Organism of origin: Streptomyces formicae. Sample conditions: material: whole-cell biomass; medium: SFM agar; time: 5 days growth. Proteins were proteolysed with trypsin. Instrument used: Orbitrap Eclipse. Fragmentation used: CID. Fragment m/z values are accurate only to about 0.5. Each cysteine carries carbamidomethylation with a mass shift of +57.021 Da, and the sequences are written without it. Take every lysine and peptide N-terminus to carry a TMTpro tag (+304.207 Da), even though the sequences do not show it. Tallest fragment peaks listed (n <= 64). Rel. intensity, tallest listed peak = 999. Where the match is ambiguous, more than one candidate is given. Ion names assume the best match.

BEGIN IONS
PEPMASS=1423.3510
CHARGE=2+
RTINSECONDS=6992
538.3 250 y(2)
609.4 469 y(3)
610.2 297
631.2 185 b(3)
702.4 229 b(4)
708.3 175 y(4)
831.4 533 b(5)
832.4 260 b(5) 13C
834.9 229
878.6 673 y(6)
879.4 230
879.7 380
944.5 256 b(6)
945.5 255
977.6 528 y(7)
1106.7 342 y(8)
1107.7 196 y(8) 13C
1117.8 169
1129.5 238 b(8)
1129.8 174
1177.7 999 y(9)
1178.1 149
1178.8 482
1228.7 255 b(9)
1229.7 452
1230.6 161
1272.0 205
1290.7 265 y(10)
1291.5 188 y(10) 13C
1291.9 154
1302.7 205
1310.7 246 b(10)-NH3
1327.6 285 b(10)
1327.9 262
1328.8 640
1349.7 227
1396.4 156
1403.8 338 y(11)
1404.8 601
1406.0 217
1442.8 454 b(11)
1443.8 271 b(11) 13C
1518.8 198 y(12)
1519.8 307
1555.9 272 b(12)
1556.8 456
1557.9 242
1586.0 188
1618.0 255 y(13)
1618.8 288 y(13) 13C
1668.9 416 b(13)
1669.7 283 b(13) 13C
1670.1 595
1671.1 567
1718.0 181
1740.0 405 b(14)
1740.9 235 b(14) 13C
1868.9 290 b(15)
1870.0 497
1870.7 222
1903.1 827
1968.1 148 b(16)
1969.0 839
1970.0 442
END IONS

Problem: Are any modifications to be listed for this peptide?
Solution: No, there is none to report.

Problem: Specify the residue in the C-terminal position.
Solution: It is lysine (K).

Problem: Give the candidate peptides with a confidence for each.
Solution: VQVAELGQVVDLLAEVGLVASK [0.99]

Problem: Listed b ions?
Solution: b3, b4, b5, b6, b8, b9, b10, b11, b12, b13, b14, b15 and b16.

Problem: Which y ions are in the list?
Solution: y2, y3, y4, y6, y7, y8, y9, y10, y11, y12 and y13.

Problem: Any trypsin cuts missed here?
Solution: None were missed.